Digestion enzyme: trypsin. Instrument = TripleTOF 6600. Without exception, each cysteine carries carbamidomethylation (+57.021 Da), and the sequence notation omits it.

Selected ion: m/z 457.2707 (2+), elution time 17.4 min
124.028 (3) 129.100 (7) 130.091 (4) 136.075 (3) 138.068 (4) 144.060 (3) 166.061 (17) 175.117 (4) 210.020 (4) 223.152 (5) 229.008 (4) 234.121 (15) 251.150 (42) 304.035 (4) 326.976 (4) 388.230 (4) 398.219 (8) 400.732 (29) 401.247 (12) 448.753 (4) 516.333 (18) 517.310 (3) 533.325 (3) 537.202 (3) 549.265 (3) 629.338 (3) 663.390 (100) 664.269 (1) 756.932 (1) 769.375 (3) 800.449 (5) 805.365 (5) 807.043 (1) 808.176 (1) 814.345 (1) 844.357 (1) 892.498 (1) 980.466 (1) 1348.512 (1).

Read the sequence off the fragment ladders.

The precursor appears at m/z 457.2707 with charge 2+; its neutral mass is 912.527 Da.

y series, C-terminal residue first, counted from water plus a proton (19.018):
y1 175.117: +156.099 = R
y3 388.230: +213.113 = a mass that would fit G + R, or N + V
y4 516.333: +128.103 = K
y5 663.390: +147.057 = F
y6 800.449: +137.059 = H
Interval from the last y ion to the full peptide (MH+): 113.09 = L/I

b series, reading in from the N-terminus, initial value a proton (1.007):
b2 251.150: +250.143 = a mass that would fit H + L/I
b3 398.219: +147.069 = F

Combined: LHFK(213.113 Da)R. These steps give only the mass of each gap. Leu and Ile weigh the same, so both are written L.

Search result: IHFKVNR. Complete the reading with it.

Gap 213.113 -> VN (213.111)
Total: 912.529 Da calculated, 912.527 Da from the precursor.

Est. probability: 99%
Identified fragments:
175.117,y1
388.230,y3
516.333,y4
663.390,y5
800.449,y6
400.732,y6²⁺
251.150,b2
398.219,b3
223.152,a2
448.753,p-NH3²⁺